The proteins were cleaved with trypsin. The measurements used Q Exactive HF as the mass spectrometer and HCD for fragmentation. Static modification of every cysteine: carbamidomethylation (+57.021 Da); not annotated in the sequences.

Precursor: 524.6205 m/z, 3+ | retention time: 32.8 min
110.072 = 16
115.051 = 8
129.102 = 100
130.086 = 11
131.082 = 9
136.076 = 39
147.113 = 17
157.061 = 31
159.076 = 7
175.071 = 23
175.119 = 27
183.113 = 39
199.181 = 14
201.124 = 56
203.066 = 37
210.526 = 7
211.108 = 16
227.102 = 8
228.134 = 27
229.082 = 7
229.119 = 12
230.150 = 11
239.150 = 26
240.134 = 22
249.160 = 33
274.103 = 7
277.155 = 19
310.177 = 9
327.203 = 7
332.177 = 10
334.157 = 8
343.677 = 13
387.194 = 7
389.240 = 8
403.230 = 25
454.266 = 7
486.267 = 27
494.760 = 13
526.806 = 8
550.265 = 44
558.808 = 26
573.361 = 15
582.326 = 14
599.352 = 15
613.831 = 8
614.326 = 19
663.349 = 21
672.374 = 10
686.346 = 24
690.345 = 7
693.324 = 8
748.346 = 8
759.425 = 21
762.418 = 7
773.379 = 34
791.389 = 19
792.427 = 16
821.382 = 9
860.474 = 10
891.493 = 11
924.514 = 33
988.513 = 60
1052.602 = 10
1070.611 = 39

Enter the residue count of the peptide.
13 residues long.

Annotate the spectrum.
y1 (175.119), y3 (403.230), y4 (550.265), y5 (663.349), y5 2+ (332.177), y6 (762.418), y8 (988.513), y8 2+ (494.760), y9 2+ (558.808), y11 2+ (672.374), b2 (229.119), y4-CH4SO (486.267), y5-CH4SO (599.352), y8-CH4SO (924.514), y9-CH4SO 2+ (526.806), y10-H2O 2+ (613.831), y10-NH3 2+ (614.326), b2-H2O (211.108), b3-H2O (310.177), b7-H2O (792.427), b8-H2O (891.493), a2 (201.124), internal-VVQ (327.203), internal-KPEV (454.266)

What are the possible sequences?
EVVQKPEVIM[Oxidation]LDR
Estimated confidence: near certain
Also possible: none

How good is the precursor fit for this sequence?
m/z calculated: 524.6202. Resulting error: +0.5 ppm.

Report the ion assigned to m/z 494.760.
m/z 494.760 is due to y8 2+, that is, the last 8 residues (PEVIMLDR), charge 2+.